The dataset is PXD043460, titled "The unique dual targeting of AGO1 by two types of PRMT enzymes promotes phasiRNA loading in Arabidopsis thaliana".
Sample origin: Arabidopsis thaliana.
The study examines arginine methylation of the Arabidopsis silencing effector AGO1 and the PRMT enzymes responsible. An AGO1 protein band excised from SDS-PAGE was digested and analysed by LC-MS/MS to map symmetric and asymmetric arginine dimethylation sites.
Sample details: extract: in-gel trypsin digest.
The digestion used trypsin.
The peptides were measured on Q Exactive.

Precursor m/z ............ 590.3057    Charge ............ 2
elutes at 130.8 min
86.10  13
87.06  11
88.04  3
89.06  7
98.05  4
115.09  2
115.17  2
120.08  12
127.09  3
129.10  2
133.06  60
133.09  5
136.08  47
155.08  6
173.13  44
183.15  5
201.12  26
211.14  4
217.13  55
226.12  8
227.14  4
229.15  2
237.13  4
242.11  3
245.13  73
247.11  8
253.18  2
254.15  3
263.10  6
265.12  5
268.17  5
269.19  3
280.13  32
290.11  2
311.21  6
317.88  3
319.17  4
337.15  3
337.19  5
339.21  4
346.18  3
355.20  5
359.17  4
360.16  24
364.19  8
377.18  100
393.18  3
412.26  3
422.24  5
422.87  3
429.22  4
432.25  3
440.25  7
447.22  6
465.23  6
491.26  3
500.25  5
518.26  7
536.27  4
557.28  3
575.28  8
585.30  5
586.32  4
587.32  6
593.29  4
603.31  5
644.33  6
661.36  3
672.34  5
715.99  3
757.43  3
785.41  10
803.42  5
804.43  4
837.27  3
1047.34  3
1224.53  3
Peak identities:
133.06 → y(1) +N
280.13 → y(2) +F
377.18 → y(3) +P
587.32 → y(5) +PL
644.33 → y(6) +G
201.12 → b(2) +SL
364.19 → b(3) +Y
465.23 → b(4) +T
536.27 → b(5) +A
593.29 → b(6) +G
803.42 → b(8) +PL
263.10 → y(2)-NH3
359.17 → y(3)-H2O
360.16 → y(3)-NH3
346.18 → b(3)-H2O
447.22 → b(4)-H2O
518.26 → b(5)-H2O
575.28 → b(6)-H2O
672.34 → b(7)-H2O
785.41 → b(8)-H2O
173.13 → a(2)
127.09 → internal GP-CO
155.08 → internal GP
183.15 → internal PL-CO
211.14 → internal PL
217.13 → internal PF-CO
226.12 → internal AGP
237.13 → internal YT-CO
245.13 → internal PF
247.11 → internal YT-H2O
265.12 → internal YT
268.17 → internal GPL
339.21 → internal AGPL
393.18 → internal YTAG
86.10 → imm L/I
87.06 → imm N
120.08 → imm F
136.08 → imm Y
Possible peptides:
- SLYTAGPLPFN: 0.99
Elemental formula: C56H82N12O16 | Precursor mass error: -0.3 ppm | Intensity explained: 82% | Measured neutral mass: 1178.597 Da | Order taken from the database: S1-L2, P7-L8